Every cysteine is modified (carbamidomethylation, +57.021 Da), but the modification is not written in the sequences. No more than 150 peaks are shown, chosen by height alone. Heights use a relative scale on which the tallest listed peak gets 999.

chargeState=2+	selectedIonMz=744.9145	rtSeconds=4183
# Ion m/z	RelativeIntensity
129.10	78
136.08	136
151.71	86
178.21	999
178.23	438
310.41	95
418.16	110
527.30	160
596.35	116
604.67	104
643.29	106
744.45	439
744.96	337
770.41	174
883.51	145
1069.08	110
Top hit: SLYK[GG]LVGSPPWK
Confidence: 0.90
Monoisotopic mass: 1487.8136 Da
Precursor mass error: +0.5 ppm
Backbone bonds with an ion: 3 of 11
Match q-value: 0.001
Organism: Homo sapiens
Observed mass: 1487.814 Da
Residues whose order the peaks leave open: S1-K4, V6-S8, P9-K12
Explained peaks:
| m/z | ion |
|---|---|
| 770.41 | y7 |
| 527.30 | y4 |
| 883.51 | y8 |
| 136.08 | immonium Y |
| 129.10 | y1-H2O |

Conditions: Sample species: Homo sapiens. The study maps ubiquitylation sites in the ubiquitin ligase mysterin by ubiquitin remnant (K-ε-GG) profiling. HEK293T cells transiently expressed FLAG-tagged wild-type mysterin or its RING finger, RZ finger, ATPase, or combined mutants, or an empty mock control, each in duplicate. The sample: strain: HEK293T; material: cells; genotype: mysterin RZ finger mutant (H4509A) overexpression; extract: K-ε-GG ubiquitin remnant peptide enrichment. Proteolytic enzyme: trypsin. Run on Orbitrap Fusion Lumos, fragmented with HCD.